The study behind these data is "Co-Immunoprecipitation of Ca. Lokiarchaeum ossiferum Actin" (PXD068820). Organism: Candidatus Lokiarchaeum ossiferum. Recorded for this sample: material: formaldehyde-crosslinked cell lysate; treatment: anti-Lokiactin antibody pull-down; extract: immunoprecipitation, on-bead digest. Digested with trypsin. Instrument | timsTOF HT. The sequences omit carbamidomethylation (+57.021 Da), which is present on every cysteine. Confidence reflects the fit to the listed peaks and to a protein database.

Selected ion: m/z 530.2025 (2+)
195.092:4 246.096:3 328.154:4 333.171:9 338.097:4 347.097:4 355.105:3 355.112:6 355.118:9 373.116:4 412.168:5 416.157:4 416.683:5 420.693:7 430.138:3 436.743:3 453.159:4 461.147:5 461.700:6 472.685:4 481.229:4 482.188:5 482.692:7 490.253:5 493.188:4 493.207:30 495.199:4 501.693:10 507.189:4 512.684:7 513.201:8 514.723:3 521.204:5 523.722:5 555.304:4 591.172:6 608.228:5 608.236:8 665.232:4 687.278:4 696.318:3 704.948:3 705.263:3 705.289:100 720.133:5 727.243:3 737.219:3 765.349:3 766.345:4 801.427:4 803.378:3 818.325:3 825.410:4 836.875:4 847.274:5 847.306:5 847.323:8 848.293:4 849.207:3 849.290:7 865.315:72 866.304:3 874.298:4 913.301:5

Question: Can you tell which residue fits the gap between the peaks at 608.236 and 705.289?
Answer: The observed gap, 97.053, agrees with the residue mass of proline (P), 97.053.

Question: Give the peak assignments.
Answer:
333.171  y3
493.207  y4
608.236  y5
705.289  y6
865.315  y7
501.693  y8^2
355.118  b3
727.243  b6
913.301  b8
687.278  y6-18
847.306  y7-18
848.293  y7-17
493.188  y8-17^2
355.112  b6-18^2
521.204  precursor-18^2
373.116  internal-CPD
430.138  internal-PDCG

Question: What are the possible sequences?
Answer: GHCPDCGEK (0.99)

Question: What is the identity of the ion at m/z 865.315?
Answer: mz=865.315; ion=y7; description=the last 7 residues (CPDCGEK), charge 1+

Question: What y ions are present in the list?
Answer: y3, y4, y5, y6, y7 and y8.

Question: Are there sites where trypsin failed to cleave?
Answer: Zero missed sites.